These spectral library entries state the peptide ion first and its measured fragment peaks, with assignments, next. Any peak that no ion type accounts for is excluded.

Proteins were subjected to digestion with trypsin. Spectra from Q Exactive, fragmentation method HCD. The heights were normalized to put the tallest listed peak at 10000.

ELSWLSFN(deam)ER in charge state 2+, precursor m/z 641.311
mass: 120.081 | RelativeIntensity: 3457 | label: immonium F
mass: 159.091 | RelativeIntensity: 2842 | label: immonium W
mass: 175.118 | RelativeIntensity: 1481 | label: y1
mass: 215.138 | RelativeIntensity: 4304 | label: a2
mass: 225.121 | RelativeIntensity: 785 | label: b2-H2O
mass: 243.133 | RelativeIntensity: 1683 | label: b2
mass: 246.124 | RelativeIntensity: 1538 | label: internal SW-CO
mass: 274.118 | RelativeIntensity: 1940 | label: internal SW
mass: 304.161 | RelativeIntensity: 10000 | label: y2
mass: 312.154 | RelativeIntensity: 1272 | label: b3-H2O
mass: 330.171 | RelativeIntensity: 623 | label: b3
mass: 419.187 | RelativeIntensity: 1092 | label: y3
mass: 498.234 | RelativeIntensity: 792 | label: b4-H2O
mass: 653.289 | RelativeIntensity: 2964 | label: y5
mass: 766.367 | RelativeIntensity: 2576 | label: y6
mass: 952.458 | RelativeIntensity: 810 | label: y7
mass: 1039.476 | RelativeIntensity: 1370 | label: y8
ID confidence: 99%

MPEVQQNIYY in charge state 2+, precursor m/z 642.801
mass: 136.075 | RelativeIntensity: 10000 | label: immonium Y
mass: 182.081 | RelativeIntensity: 1779 | label: y1
mass: 326.171 | RelativeIntensity: 597 | label: internal PEV
mass: 345.143 | RelativeIntensity: 1576 | label: y2
mass: 358.142 | RelativeIntensity: 452 | label: b3
mass: 391.193 | RelativeIntensity: 257 | label: internal NIY
mass: 429.213 | RelativeIntensity: 287 | label: a4
mass: 454.226 | RelativeIntensity: 649 | label: internal PEVQ
mass: 457.210 | RelativeIntensity: 585 | label: b4
mass: 585.270 | RelativeIntensity: 998 | label: b5
mass: 713.325 | RelativeIntensity: 880 | label: b6
mass: 810.350 | RelativeIntensity: 407 | label: b7-NH3
mass: 827.368 | RelativeIntensity: 1343 | label: b7
mass: 940.457 | RelativeIntensity: 349 | label: b8
ID confidence: 99%

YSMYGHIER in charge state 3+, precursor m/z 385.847
mass: 110.071 | RelativeIntensity: 1132 | label: immonium H
mass: 112.087 | RelativeIntensity: 469 | label: immonium R-NH3
mass: 136.076 | RelativeIntensity: 10000 | label: immonium Y
mass: 158.092 | RelativeIntensity: 801 | label: y1-NH3
mass: 175.119 | RelativeIntensity: 4299 | label: y1
mass: 191.084 | RelativeIntensity: 1339 | label: internal SM-CO
mass: 195.088 | RelativeIntensity: 593 | label: internal GH
mass: 219.080 | RelativeIntensity: 427 | label: internal SM
mass: 223.108 | RelativeIntensity: 730 | label: a2
mass: 277.655 | RelativeIntensity: 1273 | label: y4++
mass: 304.161 | RelativeIntensity: 611 | label: y2
mass: 306.166 | RelativeIntensity: 816 | label: y5++
mass: 308.171 | RelativeIntensity: 258 | label: internal GHI
mass: 358.149 | RelativeIntensity: 513 | label: internal YGH
mass: 387.699 | RelativeIntensity: 803 | label: y6++
mass: 417.246 | RelativeIntensity: 1130 | label: y3
mass: 554.305 | RelativeIntensity: 684 | label: y4
mass: 611.325 | RelativeIntensity: 2344 | label: y5
mass: 774.387 | RelativeIntensity: 2087 | label: y6
ID confidence: 99%

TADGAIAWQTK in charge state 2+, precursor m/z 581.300
mass: 129.066 | RelativeIntensity: 514 | label: internal GA
mass: 129.102 | RelativeIntensity: 2937 | label: y1-H2O
mass: 130.086 | RelativeIntensity: 831 | label: y1-NH3
mass: 145.097 | RelativeIntensity: 10000 | label: a2
mass: 147.113 | RelativeIntensity: 1072 | label: y1
mass: 157.133 | RelativeIntensity: 919 | label: internal AI-CO
mass: 159.092 | RelativeIntensity: 1030 | label: immonium W
mass: 173.055 | RelativeIntensity: 765 | label: internal DG
mass: 173.092 | RelativeIntensity: 4402 | label: b2
mass: 185.128 | RelativeIntensity: 961 | label: internal AI
mass: 230.113 | RelativeIntensity: 535 | label: internal QT
mass: 242.149 | RelativeIntensity: 794 | label: internal GAI
mass: 244.093 | RelativeIntensity: 1664 | label: internal ADG
mass: 248.160 | RelativeIntensity: 1331 | label: y2
mass: 258.121 | RelativeIntensity: 592 | label: internal AW
mass: 288.118 | RelativeIntensity: 1020 | label: b3
mass: 313.187 | RelativeIntensity: 1055 | label: internal GAIA
mass: 327.130 | RelativeIntensity: 914 | label: b4-H2O
mass: 357.175 | RelativeIntensity: 736 | label: internal DGAI
mass: 358.208 | RelativeIntensity: 982 | label: y3-H2O
mass: 359.192 | RelativeIntensity: 1382 | label: y3-NH3
mass: 376.217 | RelativeIntensity: 1367 | label: y3
mass: 386.180 | RelativeIntensity: 847 | label: internal AWQ
mass: 398.166 | RelativeIntensity: 1284 | label: b5-H2O
mass: 562.298 | RelativeIntensity: 2338 | label: y4
mass: 633.332 | RelativeIntensity: 3740 | label: y5
mass: 746.419 | RelativeIntensity: 2329 | label: y6
mass: 874.475 | RelativeIntensity: 1396 | label: y8
mass: 989.503 | RelativeIntensity: 2306 | label: y9
ID confidence: 99%